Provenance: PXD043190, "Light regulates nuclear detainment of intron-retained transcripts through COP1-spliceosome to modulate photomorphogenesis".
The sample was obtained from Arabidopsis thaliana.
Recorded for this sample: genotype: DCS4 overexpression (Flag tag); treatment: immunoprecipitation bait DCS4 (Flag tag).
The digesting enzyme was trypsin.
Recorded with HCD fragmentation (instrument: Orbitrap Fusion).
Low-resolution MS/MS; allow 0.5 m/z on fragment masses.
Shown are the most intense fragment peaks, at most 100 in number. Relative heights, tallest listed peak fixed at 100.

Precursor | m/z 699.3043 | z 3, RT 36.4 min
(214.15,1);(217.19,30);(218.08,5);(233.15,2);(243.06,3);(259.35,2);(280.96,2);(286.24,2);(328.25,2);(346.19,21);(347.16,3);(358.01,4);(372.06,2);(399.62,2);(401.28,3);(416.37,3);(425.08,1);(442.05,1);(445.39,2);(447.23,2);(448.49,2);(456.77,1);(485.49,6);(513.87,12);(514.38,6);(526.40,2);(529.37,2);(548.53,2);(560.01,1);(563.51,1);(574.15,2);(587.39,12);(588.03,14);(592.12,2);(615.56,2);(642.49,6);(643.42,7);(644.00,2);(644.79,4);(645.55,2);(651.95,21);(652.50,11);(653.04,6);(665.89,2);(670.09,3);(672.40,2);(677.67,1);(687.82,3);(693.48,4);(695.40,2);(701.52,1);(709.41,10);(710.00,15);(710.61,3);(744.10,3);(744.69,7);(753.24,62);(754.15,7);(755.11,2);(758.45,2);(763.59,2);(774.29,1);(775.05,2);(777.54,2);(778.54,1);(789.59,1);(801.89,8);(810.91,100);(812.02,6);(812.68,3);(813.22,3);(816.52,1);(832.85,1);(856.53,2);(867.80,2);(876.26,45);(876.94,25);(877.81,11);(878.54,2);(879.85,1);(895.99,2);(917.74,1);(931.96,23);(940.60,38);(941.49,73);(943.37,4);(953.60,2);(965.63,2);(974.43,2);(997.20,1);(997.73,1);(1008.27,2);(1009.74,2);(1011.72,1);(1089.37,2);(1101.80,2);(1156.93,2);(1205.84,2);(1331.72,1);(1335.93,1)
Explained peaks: [(217.19, "b2+"), (328.25, "b3-H2O+"), (346.19, "b3+"), (416.37, "y3+"), (485.49, "y8++"), (513.87, "y9++"), (587.39, "y10++"), (642.49, "y5+"), (651.95, "y11++"), (693.48, "prec-H2O+++"), (709.41, "y12++"), (753.24, "y13++"), (876.26, "y15++"), (940.60, "y16++")]
Suggested sequence: SEEMDSDEFGGNRPEIQR
Probability: 99%
Formula: C84H130N26O35S
Calculated monoisotopic mass: 2094.8913 Da
Intensity explained: 37%
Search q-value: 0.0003